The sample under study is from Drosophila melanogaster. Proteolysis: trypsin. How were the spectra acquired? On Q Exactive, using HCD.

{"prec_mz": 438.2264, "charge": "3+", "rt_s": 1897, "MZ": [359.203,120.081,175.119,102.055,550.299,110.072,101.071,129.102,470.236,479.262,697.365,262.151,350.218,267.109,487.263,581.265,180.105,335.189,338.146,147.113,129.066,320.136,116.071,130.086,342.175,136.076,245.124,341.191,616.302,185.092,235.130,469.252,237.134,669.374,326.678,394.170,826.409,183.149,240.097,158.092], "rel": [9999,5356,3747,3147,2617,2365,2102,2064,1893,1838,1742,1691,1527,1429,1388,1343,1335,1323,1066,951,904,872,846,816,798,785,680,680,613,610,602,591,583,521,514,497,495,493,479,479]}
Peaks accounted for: {"101.07": "imm Q", "102.06": "imm E", "110.07": "imm H", "120.08": "imm F", "158.09": "y1-NH3", "175.12": "y1", "180.11": "y3 2+", "185.09": "int PS", "235.13": "y4-H2O 2+", "237.13": "int VH", "245.12": "y2-NH3", "262.15": "y2", "267.11": "int HE", "320.14": "int HEA-H2O", "338.15": "int HEA", "341.19": "y3-H2O", "342.18": "y3-NH3", "350.22": "b3", "359.20": "y3", "469.25": "y4-H2O", "470.24": "y4-NH3", "479.26": "b4", "487.26": "y4", "550.30": "b5", "616.30": "y5", "669.37": "a6", "697.37": "b6", "826.41": "b7"}
Top candidate: LVHEAFEQPSR 99%
Modifications: none
Molecular formula: C58H89N17O18
Protein match: Coatomer subunit epsilon (epsilonCOP, Q9Y0Y5)
Position in protein: 78-88
Species: Drosophila melanogaster
Observed mass: 1311.657 Da